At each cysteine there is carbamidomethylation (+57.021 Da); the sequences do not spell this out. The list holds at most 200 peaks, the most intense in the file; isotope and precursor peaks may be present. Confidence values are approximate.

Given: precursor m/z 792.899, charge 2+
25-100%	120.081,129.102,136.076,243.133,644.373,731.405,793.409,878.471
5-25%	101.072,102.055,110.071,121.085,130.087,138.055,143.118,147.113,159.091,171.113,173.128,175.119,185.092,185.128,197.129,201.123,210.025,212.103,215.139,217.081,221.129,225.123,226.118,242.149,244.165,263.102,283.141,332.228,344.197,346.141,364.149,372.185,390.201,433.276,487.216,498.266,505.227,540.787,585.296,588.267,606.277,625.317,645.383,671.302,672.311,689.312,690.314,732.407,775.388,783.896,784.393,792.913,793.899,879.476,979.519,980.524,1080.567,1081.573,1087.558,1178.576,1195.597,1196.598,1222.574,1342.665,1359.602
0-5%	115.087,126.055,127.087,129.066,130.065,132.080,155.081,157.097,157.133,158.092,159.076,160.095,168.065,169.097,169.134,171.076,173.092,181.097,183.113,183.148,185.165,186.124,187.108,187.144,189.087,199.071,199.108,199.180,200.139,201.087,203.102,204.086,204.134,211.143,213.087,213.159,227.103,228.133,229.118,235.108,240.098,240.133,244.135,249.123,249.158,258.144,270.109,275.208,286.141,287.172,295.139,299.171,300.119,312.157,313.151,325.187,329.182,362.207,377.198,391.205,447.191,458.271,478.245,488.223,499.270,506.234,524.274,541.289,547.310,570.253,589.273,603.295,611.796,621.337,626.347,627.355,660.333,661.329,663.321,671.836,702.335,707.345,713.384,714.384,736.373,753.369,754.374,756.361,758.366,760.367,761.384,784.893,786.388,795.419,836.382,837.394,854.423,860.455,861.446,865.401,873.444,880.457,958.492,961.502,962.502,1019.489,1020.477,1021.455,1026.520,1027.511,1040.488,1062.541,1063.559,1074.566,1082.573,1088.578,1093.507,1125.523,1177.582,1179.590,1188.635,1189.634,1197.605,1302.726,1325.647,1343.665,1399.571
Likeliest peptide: [Formyl]-LTFDTTFSPNTGKK, probable, 85%
PTMs: formylation on the N-terminus
Backbone bonds with an ion: 11 of 13
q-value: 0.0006
From protein: Non-selective voltage-gated ion channel VDAC2 (Vdac2, Q60930)
Organism: Mus musculus
Precursor neutral mass: 1583.783 Da
Order not shown by the fragments: L1-T2, P9-N10
Peaks accounted for: 120.081 -> Imm-F, 121.085 -> Imm-F M+1, 129.102 -> y1-18, 130.087 -> y1-17, 147.113 -> y1, 157.097 -> SP-28 internal, 159.076 -> TG internal, 185.092 -> SP internal, 186.124 -> GK internal, 189.087 -> DT-28 internal, 199.071 -> DT-18 internal, 203.102 -> TT internal, 212.103 -> PN internal, 215.139 -> a2, 217.081 -> DT internal, 221.129 -> TF-28 internal, 225.123 -> b2-18, 235.108 -> FS internal, 243.133 -> b2, 244.135 -> b2 M+1, 249.123 -> TF internal, 263.102 -> FD internal, 275.208 -> y2, 287.172 -> TGK internal, 295.139 -> PNT-18 internal, 313.151 -> PNT internal, 332.228 -> y3, 346.141 -> TFD-18 internal, 362.207 -> a3, 364.149 -> TFD internal, 390.201 -> b3, 391.205 -> b3 M+1, 433.276 -> y4, 487.216 -> b4-18, 488.223 -> b4-18 M+1, 498.266 -> PNTGK internal, 499.270 -> PNTGK internal M+1, 505.227 -> b4, 506.234 -> b4 M+1, 540.787 -> y10(2+), 541.289 -> y10(2+) M+1, 588.267 -> b5-18, 589.273 -> b5-18 M+1, 606.277 -> b5, 644.373 -> y6, 663.321 -> y12-17(2+), 671.836 -> y12(2+), 689.312 -> b6-18, 690.314 -> b6-18 M+1, 731.405 -> y7, 732.407 -> y7 M+1, 783.896 -> parent-18(2+), 784.393 -> parent-18(2+) M+1, 784.893 -> parent-18(2+) M+2, 836.382 -> b7-18, 860.455 -> y8-18, 861.446 -> y8-17, 878.471 -> y8, 879.476 -> y8 M+1, 961.502 -> y9-18, 962.502 -> y9-18 M+1, 979.519 -> y9, 980.524 -> y9 M+1, 1080.567 -> y10, 1081.573 -> y10 M+1, 1082.573 -> y10 M+2, 1177.582 -> y11-18, 1178.576 -> y11-17, 1179.590 -> y11-17 M+1, 1195.597 -> y11, 1196.598 -> y11 M+1, 1197.605 -> y11 M+2, 1325.647 -> y12-17, 1342.665 -> y12, 1343.665 -> y12 M+1

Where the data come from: This one is from Mus musculus. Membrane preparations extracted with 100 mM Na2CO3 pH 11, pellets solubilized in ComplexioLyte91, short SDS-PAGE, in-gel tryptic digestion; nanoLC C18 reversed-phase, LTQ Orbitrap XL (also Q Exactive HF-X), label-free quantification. Recorded for this sample: genotype: wild type; material: lung; extract: integral membrane fraction (carbonate-extracted); time: adult. Digestion: trypsin.